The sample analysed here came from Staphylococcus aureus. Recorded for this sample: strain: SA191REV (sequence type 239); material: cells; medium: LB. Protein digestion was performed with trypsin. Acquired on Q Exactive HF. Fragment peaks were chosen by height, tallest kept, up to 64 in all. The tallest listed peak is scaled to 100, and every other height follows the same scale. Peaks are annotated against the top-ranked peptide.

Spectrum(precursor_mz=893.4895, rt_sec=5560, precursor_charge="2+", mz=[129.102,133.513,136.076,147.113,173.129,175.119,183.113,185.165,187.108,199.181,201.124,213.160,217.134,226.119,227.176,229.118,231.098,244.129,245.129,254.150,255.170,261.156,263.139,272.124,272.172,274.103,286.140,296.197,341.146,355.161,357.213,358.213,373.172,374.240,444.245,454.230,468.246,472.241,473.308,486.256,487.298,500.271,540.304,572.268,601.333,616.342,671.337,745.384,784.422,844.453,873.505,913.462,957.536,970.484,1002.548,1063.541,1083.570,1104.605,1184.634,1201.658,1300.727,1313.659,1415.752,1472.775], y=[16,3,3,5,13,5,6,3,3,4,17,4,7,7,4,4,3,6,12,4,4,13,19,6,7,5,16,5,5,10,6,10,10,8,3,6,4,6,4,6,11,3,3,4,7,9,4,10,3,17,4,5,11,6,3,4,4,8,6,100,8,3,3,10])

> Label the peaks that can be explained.
147.113: y1+; 261.156: y2+; 374.240: y3+; 473.308: y4+; 873.505: y8+; 1002.548: y9+; 572.268: b5+; 671.337: b6+; 784.422: b7+; 913.462: b8+; 970.484: b9+; 1083.570: b10+; 1313.659: b12+; 129.102: y1-H2O+; 244.129: y2-NH3+; 357.213: y3-NH3+; 183.113: b2-NH3+

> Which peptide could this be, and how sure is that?
1) KAQEDVLEGLTEVLNK - 90%
Probably mixed in: LSIGDVPFIVEESKPR, 2+, precursor 893.49. Ions: 175.119: y1+; 201.124: b2+; 272.172: y2+; 486.256: b5+; 487.298: y4+; 616.342: y5+; 745.384: y6+; 844.453: y7+; 957.536: y8+; 1104.605: y9+; 1201.658: y10+; 1300.727: y11+; 1415.752: y12+; 1472.775: y13+